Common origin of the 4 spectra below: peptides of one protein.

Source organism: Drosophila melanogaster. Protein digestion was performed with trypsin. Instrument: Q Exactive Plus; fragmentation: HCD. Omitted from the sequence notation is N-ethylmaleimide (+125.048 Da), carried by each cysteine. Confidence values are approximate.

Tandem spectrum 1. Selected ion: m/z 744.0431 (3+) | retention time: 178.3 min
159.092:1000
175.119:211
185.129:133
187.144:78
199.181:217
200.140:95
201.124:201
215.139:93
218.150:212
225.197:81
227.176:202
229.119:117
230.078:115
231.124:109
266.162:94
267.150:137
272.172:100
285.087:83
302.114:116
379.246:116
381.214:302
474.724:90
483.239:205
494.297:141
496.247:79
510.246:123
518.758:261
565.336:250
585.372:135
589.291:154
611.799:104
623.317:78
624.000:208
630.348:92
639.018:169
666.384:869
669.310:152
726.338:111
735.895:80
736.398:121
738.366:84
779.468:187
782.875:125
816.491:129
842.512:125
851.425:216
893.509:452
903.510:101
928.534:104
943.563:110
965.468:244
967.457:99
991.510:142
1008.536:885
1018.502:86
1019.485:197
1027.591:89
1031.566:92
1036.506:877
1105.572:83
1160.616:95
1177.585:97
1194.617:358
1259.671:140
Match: KHIEDLDNAWDNITALYAK (prob. 99%)
Annotation:
mz,ion
218.150,y2
381.214,y3
494.297,y4
565.336,y5
666.384,y6
779.468,y7
893.509,y8
1008.536,y9
1194.617,y10
266.162,b2
379.246,b3
623.317,b5
736.398,b6
851.425,b7
965.468,b8
483.239,b8++
1036.506,b9
518.758,b9++
611.799,b10++
669.310,b11++
726.338,b12++
782.875,b13++
200.140,y2-H2O
201.124,y2-NH3
991.510,y9-NH3
1177.585,y10-NH3
474.724,b8-NH3++
1018.502,b9-H2O
1019.485,b9-NH3
510.246,b9-NH3++
738.366,precursor-NH3+++
185.129,int. AL
187.144,int. IT-CO
215.139,int. IT
229.119,int. DL
230.078,int. DN
302.114,int. WD
159.092,immonium W

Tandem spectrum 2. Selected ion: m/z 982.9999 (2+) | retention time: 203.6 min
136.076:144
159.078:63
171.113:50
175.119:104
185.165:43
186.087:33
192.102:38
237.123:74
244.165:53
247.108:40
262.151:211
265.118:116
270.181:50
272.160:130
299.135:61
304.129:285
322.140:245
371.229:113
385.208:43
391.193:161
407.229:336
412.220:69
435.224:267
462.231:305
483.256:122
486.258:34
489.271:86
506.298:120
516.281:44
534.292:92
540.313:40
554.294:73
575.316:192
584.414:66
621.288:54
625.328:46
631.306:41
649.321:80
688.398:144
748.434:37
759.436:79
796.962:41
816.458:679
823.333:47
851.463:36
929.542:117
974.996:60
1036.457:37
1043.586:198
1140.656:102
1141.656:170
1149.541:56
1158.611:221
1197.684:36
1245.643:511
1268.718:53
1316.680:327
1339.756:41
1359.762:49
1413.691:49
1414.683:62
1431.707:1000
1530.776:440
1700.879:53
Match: YTGLVDASDNIGALLAESR (prob. 99%)
Annotation:
mz,ion
175.119,y1
262.151,y2
391.193,y3
462.231,y4
575.316,y5
688.398,y6
759.436,y7
816.458,y8
929.542,y9
1043.586,y10
1158.611,y11
1245.643,y12
1316.680,y13
1431.707,y14
1530.776,y15
1700.879,y17
265.118,b2
322.140,b3
435.224,b4
534.292,b5
649.321,b6
1036.457,b10
1149.541,b11
1413.691,y14-H2O
1414.683,y14-NH3
247.108,b2-H2O
304.129,b3-H2O
516.281,b5-H2O
631.306,b6-H2O
237.123,a2
407.229,a4
506.298,a5
159.078,int. TG
171.113,int. GL
270.181,int. GLV
272.160,int. TGL
371.229,int. TGLV
385.208,int. GLVD
136.076,immonium Y

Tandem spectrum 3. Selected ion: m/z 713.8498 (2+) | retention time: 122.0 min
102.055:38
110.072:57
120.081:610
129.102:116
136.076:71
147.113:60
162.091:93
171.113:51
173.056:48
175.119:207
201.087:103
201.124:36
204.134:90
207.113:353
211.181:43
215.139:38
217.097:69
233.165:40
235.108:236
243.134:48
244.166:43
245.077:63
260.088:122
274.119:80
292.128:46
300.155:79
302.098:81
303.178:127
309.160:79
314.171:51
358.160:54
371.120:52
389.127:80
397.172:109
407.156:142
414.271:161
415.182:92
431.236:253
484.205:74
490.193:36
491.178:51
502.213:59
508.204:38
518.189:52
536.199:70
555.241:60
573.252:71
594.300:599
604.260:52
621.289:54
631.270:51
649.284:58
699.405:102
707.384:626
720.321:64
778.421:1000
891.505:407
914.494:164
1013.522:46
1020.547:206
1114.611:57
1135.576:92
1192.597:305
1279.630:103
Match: FSGDELALYQQR (prob. 99%)
Annotation:
mz,ion
175.119,y1
303.178,y2
431.236,y3
594.300,y4
707.384,y5
778.421,y6
891.505,y7
1020.547,y8
1135.576,y9
1192.597,y10
1279.630,y11
235.108,b2
292.128,b3
407.156,b4
536.199,b5
649.284,b6
720.321,b7
217.097,b2-H2O
274.119,b3-H2O
518.189,b5-H2O
631.270,b6-H2O
207.113,a2
508.204,a5
621.289,a6
173.056,int. GD
215.139,int. EL-CO
243.134,int. EL
245.077,int. DE
260.088,int. SGD
302.098,int. GDE
314.171,int. ELA
358.160,int. DEL
415.182,int. GDEL
102.055,immonium E
120.081,immonium F
136.076,immonium Y

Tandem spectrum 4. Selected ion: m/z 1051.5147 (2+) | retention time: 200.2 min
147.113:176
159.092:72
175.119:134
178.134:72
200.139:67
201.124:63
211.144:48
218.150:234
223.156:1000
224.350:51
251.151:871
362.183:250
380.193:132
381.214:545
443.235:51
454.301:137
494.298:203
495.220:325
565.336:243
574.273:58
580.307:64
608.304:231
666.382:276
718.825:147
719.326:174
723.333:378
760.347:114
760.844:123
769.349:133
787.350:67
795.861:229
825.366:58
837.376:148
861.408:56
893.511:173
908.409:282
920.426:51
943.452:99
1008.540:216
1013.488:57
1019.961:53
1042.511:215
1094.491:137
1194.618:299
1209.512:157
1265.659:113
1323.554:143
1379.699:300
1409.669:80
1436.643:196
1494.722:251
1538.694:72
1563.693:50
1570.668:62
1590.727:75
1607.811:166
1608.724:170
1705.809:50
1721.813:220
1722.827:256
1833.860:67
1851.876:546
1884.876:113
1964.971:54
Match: HIEDLDNAWDNITALYAK (prob. 99%)
Annotation:
mz,ion
147.113,y1
218.150,y2
381.214,y3
494.298,y4
565.336,y5
666.382,y6
893.511,y8
1008.540,y9
1194.618,y10
1265.659,y11
1379.699,y12
1494.722,y13
1607.811,y14
1722.827,y15
1851.876,y16
1964.971,y17
251.151,b2
380.193,b3
495.220,b4
608.304,b5
723.333,b6
837.376,b7
908.409,b8
1094.491,b9
1209.512,b10
1323.554,b11
1436.643,b12
718.825,b12++
769.349,b13++
1608.724,b14
1721.813,b15
861.408,b15++
1884.876,b16
200.139,y2-H2O
201.124,y2-NH3
1705.809,y15-NH3
1833.860,y16-H2O
362.183,b3-H2O
760.347,b13-H2O++
760.844,b13-NH3++
1590.727,b14-H2O
795.861,b14-H2O++
223.156,a2
580.307,a5
1042.511,precursor-H2O++
159.092,immonium W
719.326,b12++ 13C

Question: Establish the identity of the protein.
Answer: Short stop, isoform H (shot, A1Z9J3).